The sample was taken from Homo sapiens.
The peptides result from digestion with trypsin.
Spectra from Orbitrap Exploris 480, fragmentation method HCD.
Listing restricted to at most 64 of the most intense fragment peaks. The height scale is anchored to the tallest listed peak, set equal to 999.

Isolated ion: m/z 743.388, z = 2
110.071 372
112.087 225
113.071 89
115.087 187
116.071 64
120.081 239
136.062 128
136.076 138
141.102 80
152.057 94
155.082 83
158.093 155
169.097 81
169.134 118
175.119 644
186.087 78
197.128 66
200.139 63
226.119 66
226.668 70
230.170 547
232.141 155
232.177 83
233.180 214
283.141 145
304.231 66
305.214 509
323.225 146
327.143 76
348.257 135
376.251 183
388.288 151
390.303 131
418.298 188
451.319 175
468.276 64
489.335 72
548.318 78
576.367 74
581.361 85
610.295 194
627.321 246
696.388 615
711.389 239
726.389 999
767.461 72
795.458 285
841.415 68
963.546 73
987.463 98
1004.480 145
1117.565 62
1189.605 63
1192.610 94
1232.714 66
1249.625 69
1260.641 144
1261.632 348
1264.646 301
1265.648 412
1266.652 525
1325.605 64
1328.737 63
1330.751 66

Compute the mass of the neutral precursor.
Mass (neutral) 1484.761 Da, computed as (m/z − 1.00728) × 2.

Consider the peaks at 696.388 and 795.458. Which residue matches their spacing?
A gap of 99.070 fits valine (V), residue mass 99.068.

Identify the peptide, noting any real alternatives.
- [TMTpro]-LYDVPANSM[Oxidation]R	secure

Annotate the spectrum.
[(112.087, "Imm-R-NH3"), (136.076, "Imm-Y"), (158.093, "y(1)-NH3"), (175.119, "y(1)"), (305.214, "intact tag"), (390.303, "a(1)"), (418.298, "b(1)"), (581.361, "b(2)"), (627.321, "y(6)-CH4SO"), (696.388, "b(3)"), (711.389, "parent-CH4SO++"), (726.389, "y(7)-CH4SO"), (767.461, "a(4)"), (795.458, "b(4)"), (841.415, "y(8)-CH4SO"), (963.546, "b(6)"), (1004.480, "y(9)-CH4SO")]

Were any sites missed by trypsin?
No.

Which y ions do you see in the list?
y1.

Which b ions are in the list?
b1, b2, b3, b4 and b6.